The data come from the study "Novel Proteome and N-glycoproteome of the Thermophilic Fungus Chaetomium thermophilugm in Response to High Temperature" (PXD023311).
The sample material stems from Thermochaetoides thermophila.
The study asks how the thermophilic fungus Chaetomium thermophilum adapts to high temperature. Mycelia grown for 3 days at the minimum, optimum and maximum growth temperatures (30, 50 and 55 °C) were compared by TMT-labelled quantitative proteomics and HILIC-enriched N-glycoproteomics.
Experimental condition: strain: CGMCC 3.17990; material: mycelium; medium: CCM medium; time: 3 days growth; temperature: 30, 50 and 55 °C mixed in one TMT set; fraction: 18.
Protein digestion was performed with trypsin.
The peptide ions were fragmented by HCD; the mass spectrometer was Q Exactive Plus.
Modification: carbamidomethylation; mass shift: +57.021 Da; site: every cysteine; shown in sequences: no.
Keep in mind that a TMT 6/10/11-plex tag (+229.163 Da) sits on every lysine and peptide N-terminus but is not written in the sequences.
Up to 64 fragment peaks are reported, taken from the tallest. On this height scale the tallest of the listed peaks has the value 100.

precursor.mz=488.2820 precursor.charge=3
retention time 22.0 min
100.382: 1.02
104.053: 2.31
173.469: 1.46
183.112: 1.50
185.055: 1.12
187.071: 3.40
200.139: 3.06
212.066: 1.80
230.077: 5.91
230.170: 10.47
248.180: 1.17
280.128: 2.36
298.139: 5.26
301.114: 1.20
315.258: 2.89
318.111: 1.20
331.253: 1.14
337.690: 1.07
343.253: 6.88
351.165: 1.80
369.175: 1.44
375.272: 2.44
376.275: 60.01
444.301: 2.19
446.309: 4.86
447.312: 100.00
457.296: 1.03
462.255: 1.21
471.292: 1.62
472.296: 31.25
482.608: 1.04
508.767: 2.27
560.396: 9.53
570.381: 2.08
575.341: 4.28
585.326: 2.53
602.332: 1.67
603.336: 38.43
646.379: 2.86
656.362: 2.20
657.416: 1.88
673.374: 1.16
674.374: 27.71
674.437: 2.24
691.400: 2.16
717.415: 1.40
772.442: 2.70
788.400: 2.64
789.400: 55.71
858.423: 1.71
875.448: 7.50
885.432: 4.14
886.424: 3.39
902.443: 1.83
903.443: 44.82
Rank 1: IEMADNLAK (almost certain)
Chemical formula: C58[13C]8H113N13[15N]2O19S | Mass error: -1.7 ppm | Intensity explained: 89% | From protein: Mitochondrial outer membrane protein porin (CTHT_0063120, G0SEB1) | Organism: Chaetomium thermophilum | Stretches of unproven order: none
Fragment annotation:
  104.053 immonium M
  187.071 int AD
  230.077 int DN
  230.170 cleaved tag
  301.114 int ADN
  315.258 a1
  318.111 int MAD
  343.253 b1
  376.275 y1
  444.301 a2
  447.312 y2
  472.296 b2
  482.608 parent-NH3(3+)
  560.396 y3
  575.341 a3
  585.326 b3-H2O
  603.336 b3
  646.379 a4
  656.362 b4-H2O
  657.416 y4-NH3
  674.374 b4
  674.437 y4
  772.442 y5-NH3
  789.400 b5
  875.448 a6
  885.432 b6-H2O
  886.424 b6-NH3
  903.443 b6